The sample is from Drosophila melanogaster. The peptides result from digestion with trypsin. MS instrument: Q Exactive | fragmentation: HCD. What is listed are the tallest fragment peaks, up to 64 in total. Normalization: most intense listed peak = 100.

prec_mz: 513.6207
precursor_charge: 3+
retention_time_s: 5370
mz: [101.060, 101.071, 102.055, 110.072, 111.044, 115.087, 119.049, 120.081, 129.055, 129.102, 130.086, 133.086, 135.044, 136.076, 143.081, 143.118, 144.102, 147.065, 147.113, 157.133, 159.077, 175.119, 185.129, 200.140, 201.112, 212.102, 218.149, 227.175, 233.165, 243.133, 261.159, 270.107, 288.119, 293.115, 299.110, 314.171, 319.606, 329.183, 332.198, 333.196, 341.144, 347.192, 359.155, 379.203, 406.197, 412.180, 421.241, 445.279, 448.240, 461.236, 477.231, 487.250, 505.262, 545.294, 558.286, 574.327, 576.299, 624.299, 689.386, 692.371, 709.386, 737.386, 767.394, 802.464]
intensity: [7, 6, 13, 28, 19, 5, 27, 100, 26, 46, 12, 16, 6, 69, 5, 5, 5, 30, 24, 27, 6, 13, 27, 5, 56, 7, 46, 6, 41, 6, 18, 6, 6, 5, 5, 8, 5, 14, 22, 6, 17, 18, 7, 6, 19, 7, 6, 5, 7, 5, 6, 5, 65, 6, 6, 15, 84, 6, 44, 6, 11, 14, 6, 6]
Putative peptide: LFALEYLLAGTEAK
ID confidence: secure, 99%
Runners-up: -
Monoisotopic mass: 1537.8392 Da
Precursor mass error: +0.7 ppm
Bond coverage: 12 of 13
Measured neutral mass: 1537.840 Da
Order not fixed by the main ion series: L1-F2
Explained peaks: 102.06 [immonium E], 120.08 [immonium F], 129.10 [y1-H2O], 130.09 [y1-NH3], 136.08 [immonium Y], 147.11 [y1], 157.13 [int(AL-CO)], 159.08 [int(GT)], 185.13 [int(AL)], 200.14 [y2-H2O], 218.15 [y2], 227.18 [int(LL)], 233.17 [a2], 243.13 [int(LE)], 261.16 [b2], 270.11 [int(GTE-H2O)], 288.12 [int(GTE)], 293.12 [int(EY)], 314.17 [int(ALE)], 329.18 [y3-H2O], 332.20 [b3], 347.19 [y3], 359.16 [int(AGTE)], 406.20 [int(LEY)], 445.28 [b4], 448.24 [y4], 461.24 [int(FALE)], 477.23 [int(ALEY)], 487.25 [y5-H2O], 505.26 [y5], 558.29 [y6-H2O], 574.33 [b5], 576.30 [y6], 689.39 [y7], 737.39 [b6], 802.46 [y8]